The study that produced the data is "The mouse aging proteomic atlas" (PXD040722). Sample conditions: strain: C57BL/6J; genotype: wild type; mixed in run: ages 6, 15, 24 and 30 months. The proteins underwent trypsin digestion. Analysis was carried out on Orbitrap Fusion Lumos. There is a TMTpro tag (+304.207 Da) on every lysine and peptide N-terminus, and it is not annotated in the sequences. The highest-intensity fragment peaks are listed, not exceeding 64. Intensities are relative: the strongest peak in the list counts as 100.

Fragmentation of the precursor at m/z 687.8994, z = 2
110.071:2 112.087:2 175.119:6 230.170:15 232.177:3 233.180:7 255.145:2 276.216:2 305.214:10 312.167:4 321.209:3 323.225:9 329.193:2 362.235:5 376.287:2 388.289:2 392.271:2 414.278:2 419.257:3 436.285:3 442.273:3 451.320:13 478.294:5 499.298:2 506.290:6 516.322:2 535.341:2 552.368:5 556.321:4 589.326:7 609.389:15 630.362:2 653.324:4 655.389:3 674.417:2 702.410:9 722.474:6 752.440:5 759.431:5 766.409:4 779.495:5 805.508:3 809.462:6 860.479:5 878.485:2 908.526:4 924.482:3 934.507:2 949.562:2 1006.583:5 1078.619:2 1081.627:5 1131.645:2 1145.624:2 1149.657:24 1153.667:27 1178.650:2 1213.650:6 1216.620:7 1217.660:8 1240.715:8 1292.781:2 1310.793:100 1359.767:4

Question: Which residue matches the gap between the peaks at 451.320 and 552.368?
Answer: The gap equals 101.048 and corresponds to threonine (T), which has a residue mass of 101.048.

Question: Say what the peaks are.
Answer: 305.214 tag ion; 362.235 b1; 419.257 b2; 451.320 y1; 478.294 a3; 506.290 b3; 535.341 y2-17; 552.368 y2; 589.326 b4-64; 609.389 y3; 653.324 b4; 702.410 b5-64; 722.474 y4; 759.431 b6-64; 766.409 b5; 805.508 y5-64; 860.479 b7-64; 924.482 b7; 949.562 y7-64

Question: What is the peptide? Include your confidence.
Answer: GGSM[+15.9949]LGTK, probability 0.99

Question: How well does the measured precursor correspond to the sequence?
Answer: Calculated m/z 687.8990 implies an error of +0.6 ppm.